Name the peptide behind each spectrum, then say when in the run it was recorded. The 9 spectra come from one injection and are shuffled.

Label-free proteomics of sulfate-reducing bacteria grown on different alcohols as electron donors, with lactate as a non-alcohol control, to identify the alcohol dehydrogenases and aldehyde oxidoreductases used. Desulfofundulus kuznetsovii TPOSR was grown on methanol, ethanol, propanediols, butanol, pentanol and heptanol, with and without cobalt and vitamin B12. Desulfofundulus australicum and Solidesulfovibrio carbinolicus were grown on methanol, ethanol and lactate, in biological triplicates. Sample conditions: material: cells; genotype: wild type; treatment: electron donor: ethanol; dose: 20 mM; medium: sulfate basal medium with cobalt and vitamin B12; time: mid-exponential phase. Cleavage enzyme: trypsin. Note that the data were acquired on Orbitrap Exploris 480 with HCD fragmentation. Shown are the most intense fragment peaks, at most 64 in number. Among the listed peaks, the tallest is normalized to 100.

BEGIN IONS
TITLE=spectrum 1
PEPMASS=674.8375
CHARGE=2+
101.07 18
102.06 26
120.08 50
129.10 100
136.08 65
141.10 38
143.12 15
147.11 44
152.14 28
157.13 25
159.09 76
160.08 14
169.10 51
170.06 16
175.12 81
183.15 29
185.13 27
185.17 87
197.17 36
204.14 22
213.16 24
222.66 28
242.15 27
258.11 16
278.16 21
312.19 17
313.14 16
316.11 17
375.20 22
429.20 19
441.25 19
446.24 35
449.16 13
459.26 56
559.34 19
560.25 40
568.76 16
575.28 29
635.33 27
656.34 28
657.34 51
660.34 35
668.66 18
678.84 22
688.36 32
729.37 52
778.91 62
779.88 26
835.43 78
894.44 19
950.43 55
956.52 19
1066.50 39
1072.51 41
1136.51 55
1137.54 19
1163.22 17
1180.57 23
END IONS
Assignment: LVWDM[+15.9949]LEAGNGK (very high, 99%)
Peak assignments:
| m/z | ion |
|---|---|
| 147.11 | y(1) |
| 204.14 | y(2) |
| 375.20 | y(4) |
| 446.24 | y(5) |
| 575.28 | y(6) |
| 688.36 | y(7) |
| 950.43 | y(9) |
| 1136.51 | y(10) |
| 568.76 | y(10)++ |
| 213.16 | b(2) |
| 129.10 | y(1)-H2O |
| 1072.51 | y(10)-CH4SO |
| 560.25 | y(10)-NH3++ |
| 185.17 | a(2) |
| 258.11 | int EAG |
| 102.06 | E immonium |
| 159.09 | W immonium |
Retention time: 27.9 min

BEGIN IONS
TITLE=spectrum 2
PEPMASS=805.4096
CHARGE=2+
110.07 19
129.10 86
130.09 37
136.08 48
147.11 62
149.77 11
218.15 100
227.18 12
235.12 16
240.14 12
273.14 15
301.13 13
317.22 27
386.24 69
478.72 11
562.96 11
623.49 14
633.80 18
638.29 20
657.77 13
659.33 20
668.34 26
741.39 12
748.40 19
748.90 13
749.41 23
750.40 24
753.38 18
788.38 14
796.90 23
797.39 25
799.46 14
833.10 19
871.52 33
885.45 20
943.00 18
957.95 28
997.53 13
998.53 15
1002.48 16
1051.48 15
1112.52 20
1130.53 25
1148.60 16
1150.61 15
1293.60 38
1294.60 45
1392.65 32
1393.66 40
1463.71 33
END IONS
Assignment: NWQLRDETSYVAK (very high, 99%)
Peak assignments:
| m/z | ion |
|---|---|
| 147.11 | y(1) |
| 218.15 | y(2) |
| 317.22 | y(3) |
| 797.39 | y(7) |
| 301.13 | b(2) |
| 1130.53 | b(9) |
| 1293.60 | b(10) |
| 1392.65 | b(11) |
| 1463.71 | b(12) |
| 129.10 | y(1)-H2O |
| 130.09 | y(1)-NH3 |
| 1112.52 | b(9)-H2O |
| 638.29 | b(10)-H2O++ |
| 273.14 | a(2) |
| 796.90 | precursor-NH3++ |
| 136.08 | Y immonium |
| 1294.60 | b(10) isotope |
| 1393.66 | b(11) isotope |
Retention time: 21.8 min

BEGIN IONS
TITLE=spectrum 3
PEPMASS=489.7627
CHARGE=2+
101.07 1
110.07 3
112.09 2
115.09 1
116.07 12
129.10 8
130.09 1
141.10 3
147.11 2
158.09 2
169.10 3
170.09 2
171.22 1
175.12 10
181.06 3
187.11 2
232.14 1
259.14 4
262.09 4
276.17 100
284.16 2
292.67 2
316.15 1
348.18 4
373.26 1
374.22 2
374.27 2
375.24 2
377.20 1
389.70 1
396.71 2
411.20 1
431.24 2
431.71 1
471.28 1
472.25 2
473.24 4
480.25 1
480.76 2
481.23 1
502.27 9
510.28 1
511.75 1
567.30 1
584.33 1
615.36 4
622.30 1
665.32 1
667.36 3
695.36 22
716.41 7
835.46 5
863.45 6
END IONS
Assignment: RQPAGGQPAP (very high, 99%)
Peak assignments:
| m/z | ion |
|---|---|
| 116.07 | y(1) |
| 187.11 | y(2) |
| 284.16 | y(3) |
| 510.28 | b(5) |
| 567.30 | b(6) |
| 695.36 | b(7) |
| 348.18 | b(7)++ |
| 396.71 | b(8)++ |
| 863.45 | b(9) |
| 169.10 | y(2)-H2O |
| 667.36 | a(7) |
| 480.76 | precursor-H2O++ |
| 411.20 | int PAGGQ |
| 101.07 | Q immonium |
| 112.09 | R-NH3 immonium |
Retention time: 6.4 min

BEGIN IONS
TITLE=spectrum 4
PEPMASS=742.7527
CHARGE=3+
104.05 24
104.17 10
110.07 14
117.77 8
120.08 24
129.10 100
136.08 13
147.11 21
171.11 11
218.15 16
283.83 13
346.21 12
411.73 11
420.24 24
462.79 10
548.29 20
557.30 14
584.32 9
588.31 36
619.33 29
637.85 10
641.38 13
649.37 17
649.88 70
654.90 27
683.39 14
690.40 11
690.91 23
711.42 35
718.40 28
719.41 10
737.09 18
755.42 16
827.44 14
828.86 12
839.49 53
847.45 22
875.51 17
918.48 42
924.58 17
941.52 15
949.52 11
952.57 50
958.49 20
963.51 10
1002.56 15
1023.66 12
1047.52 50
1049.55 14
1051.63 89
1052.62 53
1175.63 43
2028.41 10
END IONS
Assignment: LRLVNDQLVKEAEVAAMQAK (very high, 99%)
Peak assignments:
| m/z | ion |
|---|---|
| 147.11 | y(1) |
| 218.15 | y(2) |
| 346.21 | y(3) |
| 548.29 | y(5) |
| 619.33 | y(6) |
| 718.40 | y(7) |
| 847.45 | y(8) |
| 918.48 | y(9) |
| 1047.52 | y(10) |
| 1175.63 | y(11) |
| 588.31 | y(11)++ |
| 637.85 | y(12)++ |
| 711.42 | b(6) |
| 839.49 | b(7) |
| 420.24 | b(7)++ |
| 952.57 | b(8) |
| 1051.63 | b(9) |
| 654.90 | b(11)++ |
| 690.40 | b(12)++ |
| 875.51 | b(16)++ |
| 129.10 | y(1)-H2O |
| 411.73 | b(7)-NH3++ |
| 924.58 | a(8) |
| 737.09 | precursor-NH3+++ |
| 171.11 | int VA |
| 104.05 | M immonium |
Retention time: 31.8 min

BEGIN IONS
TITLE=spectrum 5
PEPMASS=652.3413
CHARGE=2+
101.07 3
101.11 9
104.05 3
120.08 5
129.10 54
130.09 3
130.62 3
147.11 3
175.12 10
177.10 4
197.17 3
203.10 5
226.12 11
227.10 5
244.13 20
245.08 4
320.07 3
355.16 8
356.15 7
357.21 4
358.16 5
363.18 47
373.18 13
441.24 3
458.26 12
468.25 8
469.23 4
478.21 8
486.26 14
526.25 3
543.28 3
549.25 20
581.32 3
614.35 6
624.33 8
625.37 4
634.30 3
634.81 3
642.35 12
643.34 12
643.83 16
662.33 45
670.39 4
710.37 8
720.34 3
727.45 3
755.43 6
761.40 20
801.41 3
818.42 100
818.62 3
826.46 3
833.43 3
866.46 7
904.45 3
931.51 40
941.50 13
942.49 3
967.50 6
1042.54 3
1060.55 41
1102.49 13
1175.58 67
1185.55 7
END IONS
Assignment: KDELGVLADGMR (very high, 99%)
Peak assignments:
| m/z | ion |
|---|---|
| 175.12 | y(1) |
| 363.18 | y(3) |
| 478.21 | y(4) |
| 549.25 | y(5) |
| 662.33 | y(6) |
| 761.40 | y(7) |
| 818.42 | y(8) |
| 931.51 | y(9) |
| 1060.55 | y(10) |
| 1175.58 | y(11) |
| 244.13 | b(2) |
| 373.18 | b(3) |
| 486.26 | b(4) |
| 543.28 | b(5) |
| 642.35 | b(6) |
| 755.43 | b(7) |
| 941.50 | b(9) |
| 1042.54 | y(10)-H2O |
| 226.12 | b(2)-H2O |
| 227.10 | b(2)-NH3 |
| 355.16 | b(3)-H2O |
| 356.15 | b(3)-NH3 |
| 468.25 | b(4)-H2O |
| 469.23 | b(4)-NH3 |
| 526.25 | b(5)-NH3 |
| 624.33 | b(6)-H2O |
| 101.11 | a(1) |
| 458.26 | a(4) |
| 643.34 | precursor-H2O++ |
| 643.83 | precursor-NH3++ |
| 245.08 | int DE |
| 358.16 | int DEL |
| 104.05 | M immonium |
Retention time: 24.2 min

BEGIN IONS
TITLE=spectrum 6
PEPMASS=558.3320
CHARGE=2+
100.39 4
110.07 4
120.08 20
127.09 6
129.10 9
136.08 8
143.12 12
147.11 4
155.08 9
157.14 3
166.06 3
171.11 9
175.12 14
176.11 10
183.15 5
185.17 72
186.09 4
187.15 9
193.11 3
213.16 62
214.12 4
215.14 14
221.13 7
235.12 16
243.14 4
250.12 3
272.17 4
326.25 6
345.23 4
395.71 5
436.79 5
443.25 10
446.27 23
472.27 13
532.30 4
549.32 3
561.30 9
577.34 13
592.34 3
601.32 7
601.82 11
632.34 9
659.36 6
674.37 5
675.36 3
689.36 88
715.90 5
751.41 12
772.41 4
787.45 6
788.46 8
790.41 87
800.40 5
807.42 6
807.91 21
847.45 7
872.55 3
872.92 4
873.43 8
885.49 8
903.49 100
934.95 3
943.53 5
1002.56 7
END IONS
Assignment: LVLTGADTGLR (high, 90%)
Peak assignments:
| m/z | ion |
|---|---|
| 175.12 | y(1) |
| 345.23 | y(3) |
| 446.27 | y(4) |
| 561.30 | y(5) |
| 632.34 | y(6) |
| 689.36 | y(7) |
| 790.41 | y(8) |
| 395.71 | y(8)++ |
| 903.49 | y(9) |
| 1002.56 | y(10) |
| 213.16 | b(2) |
| 326.25 | b(3) |
| 772.41 | y(8)-H2O |
| 885.49 | y(9)-H2O |
| 443.25 | y(9)-H2O++ |
| 185.17 | a(2) |
| 549.32 | precursor-H2O++ |
| 143.12 | int GL-CO |
| 171.11 | int GL |
| 187.15 | int LT-CO |
| 215.14 | int LT |
Retention time: 22.8 min

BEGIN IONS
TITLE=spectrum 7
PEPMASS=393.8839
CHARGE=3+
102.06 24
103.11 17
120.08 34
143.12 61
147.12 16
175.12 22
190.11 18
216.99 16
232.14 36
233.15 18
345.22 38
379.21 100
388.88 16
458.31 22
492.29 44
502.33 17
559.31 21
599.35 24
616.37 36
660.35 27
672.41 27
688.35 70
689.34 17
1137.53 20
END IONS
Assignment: LRGMTEIFGR (very high, 99%)
Peak assignments:
| m/z | ion |
|---|---|
| 175.12 | y(1) |
| 232.14 | y(2) |
| 379.21 | y(3) |
| 190.11 | y(3)++ |
| 492.29 | y(4) |
| 559.31 | b(5) |
| 688.35 | b(6) |
| 660.35 | a(6) |
| 102.06 | E immonium |
| 120.08 | F immonium |
Retention time: 24.3 min

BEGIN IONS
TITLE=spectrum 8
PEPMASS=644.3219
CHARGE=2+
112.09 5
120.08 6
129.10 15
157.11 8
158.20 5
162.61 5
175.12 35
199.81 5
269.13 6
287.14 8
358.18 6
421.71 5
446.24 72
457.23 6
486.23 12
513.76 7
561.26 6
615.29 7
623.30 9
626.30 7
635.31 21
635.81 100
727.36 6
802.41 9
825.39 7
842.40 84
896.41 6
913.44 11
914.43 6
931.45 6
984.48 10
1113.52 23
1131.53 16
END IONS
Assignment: RAEEQLDAAER (very high, 99%)
Peak assignments:
| m/z | ion |
|---|---|
| 175.12 | y(1) |
| 446.24 | y(4) |
| 561.26 | y(5) |
| 802.41 | y(7) |
| 931.45 | y(8) |
| 1131.53 | y(10) |
| 486.23 | b(4) |
| 727.36 | b(6) |
| 842.40 | b(7) |
| 421.71 | b(7)++ |
| 913.44 | b(8) |
| 457.23 | b(8)++ |
| 984.48 | b(9) |
| 1113.52 | b(10) |
| 157.11 | y(1)-H2O |
| 287.14 | y(2)-NH3 |
| 358.18 | y(3)-NH3 |
| 914.43 | y(8)-NH3 |
| 896.41 | b(8)-NH3 |
| 635.31 | precursor-H2O++ |
| 635.81 | precursor-NH3++ |
| 112.09 | R-NH3 immonium |
Retention time: 8.2 min

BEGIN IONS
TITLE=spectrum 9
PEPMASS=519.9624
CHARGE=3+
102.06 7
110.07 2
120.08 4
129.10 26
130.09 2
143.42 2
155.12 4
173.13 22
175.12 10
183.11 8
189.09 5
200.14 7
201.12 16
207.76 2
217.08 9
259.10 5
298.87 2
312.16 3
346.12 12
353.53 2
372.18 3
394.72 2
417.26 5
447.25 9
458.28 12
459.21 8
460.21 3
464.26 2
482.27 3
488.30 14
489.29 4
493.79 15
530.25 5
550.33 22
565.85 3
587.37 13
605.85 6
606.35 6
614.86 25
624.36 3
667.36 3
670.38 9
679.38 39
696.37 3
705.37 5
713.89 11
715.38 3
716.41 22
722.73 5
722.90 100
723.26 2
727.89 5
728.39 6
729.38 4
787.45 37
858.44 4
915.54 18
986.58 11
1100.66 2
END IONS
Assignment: LSEELAKAEVANKR (very high, 99%)
Peak assignments:
| m/z | ion |
|---|---|
| 175.12 | y(1) |
| 417.26 | y(3) |
| 488.30 | y(4) |
| 587.37 | y(5) |
| 716.41 | y(6) |
| 787.45 | y(7) |
| 915.54 | y(8) |
| 458.28 | y(8)++ |
| 986.58 | y(9) |
| 493.79 | y(9)++ |
| 550.33 | y(10)++ |
| 614.86 | y(11)++ |
| 679.38 | y(12)++ |
| 722.90 | y(13)++ |
| 482.27 | y(13)+++ |
| 201.12 | b(2) |
| 459.21 | b(4) |
| 605.85 | y(11)-H2O++ |
| 670.38 | y(12)-H2O++ |
| 713.89 | y(13)-H2O++ |
| 183.11 | b(2)-H2O |
| 312.16 | b(3)-H2O |
| 173.13 | a(2) |
| 189.09 | int SE-CO |
| 200.14 | int AK |
| 217.08 | int SE |
| 259.10 | int EE |
| 346.12 | int SEE |
| 372.18 | int EEL |
| 102.06 | E immonium |
| 606.35 | y(11)-H2O++ isotope |
Retention time: 12.2 min